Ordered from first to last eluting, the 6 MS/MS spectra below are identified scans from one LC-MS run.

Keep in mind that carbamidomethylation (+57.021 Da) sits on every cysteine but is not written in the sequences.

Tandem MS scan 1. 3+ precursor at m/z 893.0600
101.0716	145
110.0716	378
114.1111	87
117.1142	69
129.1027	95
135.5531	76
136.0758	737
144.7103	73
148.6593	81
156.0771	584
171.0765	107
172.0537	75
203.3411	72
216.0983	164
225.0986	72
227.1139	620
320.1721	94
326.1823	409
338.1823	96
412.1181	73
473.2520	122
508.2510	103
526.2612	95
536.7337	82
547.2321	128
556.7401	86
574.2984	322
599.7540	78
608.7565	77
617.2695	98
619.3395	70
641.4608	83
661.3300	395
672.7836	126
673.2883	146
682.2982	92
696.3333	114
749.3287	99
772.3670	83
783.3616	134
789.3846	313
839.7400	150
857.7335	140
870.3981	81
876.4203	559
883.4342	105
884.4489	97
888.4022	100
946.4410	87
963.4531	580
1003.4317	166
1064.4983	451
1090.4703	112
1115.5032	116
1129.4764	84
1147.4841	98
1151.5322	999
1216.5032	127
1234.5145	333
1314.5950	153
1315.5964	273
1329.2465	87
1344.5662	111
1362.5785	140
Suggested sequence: LSHTSSTSSDSGSQYSTSSQSTFVAH selected as M+1
Probability: 90%
Labelled peaks: 101.0716 -> immonium Q; 110.0716 -> immonium H; 136.0758 -> immonium Y; 156.0771 -> y1; 216.0983 -> internal-SQ; 225.0986 -> internal-SH; 227.1139 -> y2; 320.1721 -> b3-H2O; 326.1823 -> y3; 338.1823 -> b3; 473.2520 -> y4; 508.2510 -> b5-H2O; 526.2612 -> b5; 536.7337 -> b11-H2O 2+; 574.2984 -> y5; 608.7565 -> b13-H2O 2+; 661.3300 -> y6; 672.7836 -> b14-H2O 2+; 673.2883 -> b14-H2O 2+ iso1; 696.3333 -> b7-H2O; 772.3670 -> y7-NH3; 783.3616 -> b8-H2O; 789.3846 -> y7; 870.3981 -> b9-H2O; 876.4203 -> y8; 888.4022 -> b9; 963.4531 -> y9; 1003.4317 -> b10; 1064.4983 -> y10; 1090.4703 -> b11; 1129.4764 -> b12-H2O; 1147.4841 -> b12; 1151.5322 -> y11; 1216.5032 -> b13-H2O; 1234.5145 -> b13; 1314.5950 -> y12; 1315.5964 -> y12 iso1; 1344.5662 -> b14-H2O; 1362.5785 -> b14

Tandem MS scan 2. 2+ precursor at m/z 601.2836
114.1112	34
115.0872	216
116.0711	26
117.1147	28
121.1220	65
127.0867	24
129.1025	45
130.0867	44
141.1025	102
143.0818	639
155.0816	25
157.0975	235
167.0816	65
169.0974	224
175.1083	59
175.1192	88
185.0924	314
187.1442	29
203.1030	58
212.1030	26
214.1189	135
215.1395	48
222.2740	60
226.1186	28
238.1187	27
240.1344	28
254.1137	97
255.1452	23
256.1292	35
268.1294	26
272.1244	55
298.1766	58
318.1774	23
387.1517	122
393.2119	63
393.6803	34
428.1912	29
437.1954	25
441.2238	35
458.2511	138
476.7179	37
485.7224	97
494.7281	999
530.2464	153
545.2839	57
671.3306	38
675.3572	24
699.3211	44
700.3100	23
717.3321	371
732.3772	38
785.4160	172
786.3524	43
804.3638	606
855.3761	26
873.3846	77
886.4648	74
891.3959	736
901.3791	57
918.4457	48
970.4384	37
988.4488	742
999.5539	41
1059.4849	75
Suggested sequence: AAAPSSN(deam)GSPWR
Probability: 99%
Labelled peaks: 115.0872 -> a2; 141.1025 -> internal-AP-CO; 143.0818 -> b2; 157.0975 -> internal-PS-CO; 167.0816 -> internal-PS-H2O; 169.0974 -> internal-AP; 175.1192 -> y1; 185.0924 -> internal-PS; 214.1189 -> b3; 238.1187 -> internal-APS-H2O; 240.1344 -> internal-AAP; 254.1137 -> internal-PSS-H2O; 256.1292 -> internal-APS; 272.1244 -> internal-PSS; 387.1517 -> internal-PSSN(deam); 393.6803 -> y7-H2O 2+; 428.1912 -> internal-GSPW; 437.1954 -> y8-H2O 2+; 441.2238 -> y3-NH3; 458.2511 -> y3; 485.7224 -> y9-H2O 2+; 494.7281 -> y9 2+; 530.2464 -> y10 2+; 545.2839 -> y4; 699.3211 -> y6-H2O; 700.3100 -> y6-NH3; 717.3321 -> y6; 786.3524 -> y7-H2O; 804.3638 -> y7; 873.3846 -> y8-H2O; 891.3959 -> y8; 970.4384 -> y9-H2O; 988.4488 -> y9; 1059.4849 -> y10

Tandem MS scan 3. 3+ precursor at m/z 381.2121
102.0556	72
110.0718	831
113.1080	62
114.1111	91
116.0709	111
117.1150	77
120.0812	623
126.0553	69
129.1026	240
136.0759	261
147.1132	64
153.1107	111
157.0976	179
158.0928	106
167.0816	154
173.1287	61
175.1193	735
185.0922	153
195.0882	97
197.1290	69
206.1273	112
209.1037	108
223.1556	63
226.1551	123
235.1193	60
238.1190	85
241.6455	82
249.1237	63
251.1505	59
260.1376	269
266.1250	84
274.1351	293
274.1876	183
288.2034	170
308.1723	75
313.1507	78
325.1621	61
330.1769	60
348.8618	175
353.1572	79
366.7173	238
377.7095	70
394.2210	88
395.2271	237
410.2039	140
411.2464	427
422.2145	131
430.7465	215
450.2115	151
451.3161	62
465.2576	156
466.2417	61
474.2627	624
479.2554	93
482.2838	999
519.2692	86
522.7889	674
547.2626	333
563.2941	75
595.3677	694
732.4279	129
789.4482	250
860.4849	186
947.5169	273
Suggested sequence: PPSAGHLAHVR
Probability: 99%
Labelled peaks: 110.0718 -> immonium H; 157.0976 -> internal-PS-CO; 158.0928 -> y1-NH3; 167.0816 -> internal-PS-H2O; 175.1193 -> y1; 185.0922 -> internal-PS; 195.0882 -> internal-GH; 206.1273 -> y3 2+; 209.1037 -> internal-AH; 223.1556 -> internal-HL-CO; 241.6455 -> y4 2+; 251.1505 -> internal-HL; 266.1250 -> internal-AGH; 274.1351 -> b6 2+; 274.1876 -> y2; 308.1723 -> internal-GHL; 313.1507 -> internal-PSAG; 348.8618 -> y10 3+; 353.1572 -> internal-SAGH; 366.7173 -> y6 2+; 394.2210 -> y3-NH3; 395.2271 -> y7 2+; 410.2039 -> b5; 411.2464 -> y3; 430.7465 -> y8 2+; 450.2115 -> internal-PSAGH; 465.2576 -> y4-NH3; 474.2627 -> y9 2+; 482.2838 -> y4; 519.2692 -> a6; 522.7889 -> y10 2+; 547.2626 -> b6; 563.2941 -> internal-PSAGHL; 595.3677 -> y5; 732.4279 -> y6; 789.4482 -> y7; 860.4849 -> y8; 947.5169 -> y9

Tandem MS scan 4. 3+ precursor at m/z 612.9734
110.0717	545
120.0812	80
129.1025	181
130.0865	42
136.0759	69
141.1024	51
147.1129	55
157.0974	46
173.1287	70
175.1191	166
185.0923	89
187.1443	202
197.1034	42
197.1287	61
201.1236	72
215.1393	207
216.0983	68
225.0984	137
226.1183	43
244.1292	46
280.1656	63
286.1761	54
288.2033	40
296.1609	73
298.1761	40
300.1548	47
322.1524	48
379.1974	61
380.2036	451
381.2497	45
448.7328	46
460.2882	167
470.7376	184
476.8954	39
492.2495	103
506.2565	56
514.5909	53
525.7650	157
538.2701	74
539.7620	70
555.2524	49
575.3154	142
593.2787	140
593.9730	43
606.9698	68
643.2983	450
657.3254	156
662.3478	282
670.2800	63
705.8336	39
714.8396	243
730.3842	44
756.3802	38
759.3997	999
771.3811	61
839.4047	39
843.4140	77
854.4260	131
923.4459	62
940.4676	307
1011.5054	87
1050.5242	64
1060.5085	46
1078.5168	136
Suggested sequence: (pyro)-QLALDKSDSHPSDALTR
Probability: 99%
Labelled peaks: 110.0717 -> immonium H; 157.0974 -> internal-PS-CO; 175.1191 -> y1; 185.0923 -> internal-PS; 197.1034 -> internal-SH-CO; 197.1287 -> a2; 225.0984 -> internal-SH; 244.1292 -> internal-DK; 296.1609 -> b3; 300.1548 -> internal-ALD; 322.1524 -> internal-SHP; 380.2036 -> y7 2+; 448.7328 -> y8 2+; 460.2882 -> y4; 492.2495 -> y9 2+; 506.2565 -> b5-H2O; 514.5909 -> y14 3+; 538.2701 -> y15 3+; 539.7620 -> b10 2+; 575.3154 -> y5; 593.2787 -> y11 2+; 606.9698 -> precursor-H2O 3+; 657.3254 -> y12 2+; 662.3478 -> y6; 705.8336 -> y13-H2O 2+; 714.8396 -> y13 2+; 759.3997 -> y7; 771.3811 -> y14 2+; 854.4260 -> b8; 923.4459 -> b9-H2O; 1050.5242 -> a10; 1060.5085 -> b10-H2O; 1078.5168 -> b10
Probably co-isolated: TLAPSLPCPGGR [z=2] - 215.1393 -> b2; 286.1761 -> b3; 643.2983 -> y6; 756.3802 -> y7; 843.4140 -> y8; 940.4676 -> y9; 1011.5054 -> y10

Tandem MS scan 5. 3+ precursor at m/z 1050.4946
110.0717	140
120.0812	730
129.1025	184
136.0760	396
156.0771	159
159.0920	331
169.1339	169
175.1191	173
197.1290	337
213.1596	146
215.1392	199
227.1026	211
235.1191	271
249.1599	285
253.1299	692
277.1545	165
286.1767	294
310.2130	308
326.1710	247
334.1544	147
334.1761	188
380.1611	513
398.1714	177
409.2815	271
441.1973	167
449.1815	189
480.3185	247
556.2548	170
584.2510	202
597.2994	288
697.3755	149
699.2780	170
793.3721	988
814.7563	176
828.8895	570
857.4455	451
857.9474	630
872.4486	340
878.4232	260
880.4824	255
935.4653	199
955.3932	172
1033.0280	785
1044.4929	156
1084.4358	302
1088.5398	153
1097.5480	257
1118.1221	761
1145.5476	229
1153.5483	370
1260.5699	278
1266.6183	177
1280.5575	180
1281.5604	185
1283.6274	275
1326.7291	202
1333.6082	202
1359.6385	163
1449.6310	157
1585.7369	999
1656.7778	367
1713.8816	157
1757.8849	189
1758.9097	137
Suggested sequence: YSFWDQQEPVIVAPEVDTSSSSVSKEPH selected as M+1
Probability: 90%
Labelled peaks: 110.0717 -> immonium H; 120.0812 -> immonium F; 136.0760 -> immonium Y; 156.0771 -> y1; 159.0920 -> immonium W; 169.1339 -> internal-PV-CO; 197.1290 -> internal-PV; 213.1596 -> internal-VI; 227.1026 -> internal-EP; 235.1191 -> y2-H2O; 253.1299 -> y2; 310.2130 -> internal-PVI; 326.1710 -> internal-EPV; 334.1544 -> internal-FW; 380.1611 -> b3-H2O; 398.1714 -> b3; 409.2815 -> internal-PVIV; 441.1973 -> internal-PEVD; 449.1815 -> internal-FWD; 480.3185 -> internal-PVIVA; 556.2548 -> a4; 584.2510 -> b4; 597.2994 -> y5; 699.2780 -> b5; 793.3721 -> y15 2+; 828.8895 -> y16 2+; 878.4232 -> y17 2+; 955.3932 -> b7; 1033.0280 -> y20 2+; 1044.4929 -> y10; 1084.4358 -> b8; 1088.5398 -> y21-H2O 2+; 1097.5480 -> y21 2+; 1145.5476 -> y11; 1260.5699 -> y12; 1280.5575 -> b10; 1281.5604 -> b10 iso1; 1359.6385 -> y13; 1585.7369 -> y15; 1656.7778 -> y16

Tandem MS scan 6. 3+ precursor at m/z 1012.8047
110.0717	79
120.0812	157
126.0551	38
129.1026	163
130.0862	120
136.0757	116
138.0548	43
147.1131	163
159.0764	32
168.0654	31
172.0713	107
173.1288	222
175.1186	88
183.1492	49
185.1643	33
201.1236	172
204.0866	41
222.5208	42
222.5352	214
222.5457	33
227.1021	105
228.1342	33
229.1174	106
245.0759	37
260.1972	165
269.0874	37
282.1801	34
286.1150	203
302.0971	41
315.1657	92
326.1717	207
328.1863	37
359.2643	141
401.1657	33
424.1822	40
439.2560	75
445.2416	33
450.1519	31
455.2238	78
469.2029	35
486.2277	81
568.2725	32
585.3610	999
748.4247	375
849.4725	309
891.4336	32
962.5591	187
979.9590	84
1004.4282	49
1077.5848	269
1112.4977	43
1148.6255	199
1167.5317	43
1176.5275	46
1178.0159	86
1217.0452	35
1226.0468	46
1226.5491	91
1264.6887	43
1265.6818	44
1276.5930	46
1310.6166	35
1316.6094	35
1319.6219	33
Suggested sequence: (carb)-GSGLCEGDEVVSINGNPCADLTYPEVIK
Probability: 90%
Labelled peaks: 129.1026 -> y1-H2O; 130.0862 -> y1-NH3; 136.0757 -> immonium Y; 147.1131 -> y1; 172.0713 -> internal-NG; 173.1288 -> internal-SI-CO; 201.1236 -> internal-SI; 227.1021 -> internal-PE; 228.1342 -> internal-IN; 229.1174 -> internal-EV; 245.0759 -> internal-DE; 260.1972 -> y2; 286.1150 -> internal-NGN; 302.0971 -> internal-EGD; 315.1657 -> internal-SIN; 326.1717 -> internal-PEV; 328.1863 -> internal-EVV; 359.2643 -> y3; 401.1657 -> internal-GDEV; 439.2560 -> internal-PEVI; 585.3610 -> y5; 748.4247 -> y6; 849.4725 -> y7; 962.5591 -> y8; 1077.5848 -> y9; 1148.6255 -> y10

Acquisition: Sample organism: Homo sapiens. The study tests whether extracting human tissue proteins with Triton X-100/TBS buffer, enriching low-abundance proteins with ProteoMiner and fractionating peptides helps find 'missing proteins' not yet confirmed by mass spectrometry. Bladder, colon, kidney and liver tissues were each analysed as many peptide fractions. Candidates were then checked by PRM. Sample conditions: material: kidney tissue; method: LC-MS/MS, Q Exactive HF. Which fragmentation method? HCD.